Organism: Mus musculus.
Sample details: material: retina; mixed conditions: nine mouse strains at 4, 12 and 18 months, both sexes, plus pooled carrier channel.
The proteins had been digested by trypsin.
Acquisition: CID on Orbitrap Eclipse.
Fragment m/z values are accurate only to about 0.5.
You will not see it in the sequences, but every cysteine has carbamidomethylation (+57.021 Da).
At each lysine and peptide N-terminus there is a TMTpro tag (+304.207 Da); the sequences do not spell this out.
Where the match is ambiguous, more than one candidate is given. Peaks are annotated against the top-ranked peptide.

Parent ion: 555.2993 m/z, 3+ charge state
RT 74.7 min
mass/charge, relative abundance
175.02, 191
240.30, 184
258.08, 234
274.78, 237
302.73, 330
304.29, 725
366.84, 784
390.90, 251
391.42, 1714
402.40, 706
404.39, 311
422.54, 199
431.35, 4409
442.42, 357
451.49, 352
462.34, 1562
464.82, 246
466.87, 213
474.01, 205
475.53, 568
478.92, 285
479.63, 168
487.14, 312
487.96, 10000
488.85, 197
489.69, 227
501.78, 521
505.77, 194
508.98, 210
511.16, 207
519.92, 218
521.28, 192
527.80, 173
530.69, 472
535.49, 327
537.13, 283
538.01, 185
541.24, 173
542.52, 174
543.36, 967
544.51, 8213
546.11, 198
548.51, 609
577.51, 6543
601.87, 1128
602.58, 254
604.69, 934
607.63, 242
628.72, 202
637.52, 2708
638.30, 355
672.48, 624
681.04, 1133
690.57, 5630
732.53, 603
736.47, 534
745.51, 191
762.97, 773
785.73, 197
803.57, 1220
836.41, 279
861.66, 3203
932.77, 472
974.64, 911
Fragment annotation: [(304.29, "y2 +ER"), (391.42, "y3 +S"), (462.34, "y4 +A"), (577.51, "y5 +D"), (690.57, "y6 +L"), (803.57, "y7 +L"), (402.40, "y7++"), (932.77, "y8 +E"), (466.87, "y8++"), (404.39, "b1 +V"), (475.53, "b2 +A"), (604.69, "b3 +E"), (732.53, "b4 +Q"), (861.66, "b5 +E"), (431.35, "b5++"), (974.64, "b6 +L"), (487.96, "b6++"), (544.51, "b7++ +L"), (601.87, "b8++ +D"), (637.52, "b9++ +A"), (681.04, "b10++ +S")]
Candidate peptides:
1) VAEQELLDASER: near certain
Modified residues: only the fixed ones
Calculated monoisotopic mass: 1662.8749 Da
Explained intensity: 80%
Bond coverage: 10 of 11
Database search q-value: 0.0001
Taxon: Mus musculus
Measured neutral mass: 1662.876 Da
Stretches of unproven order: E11-R12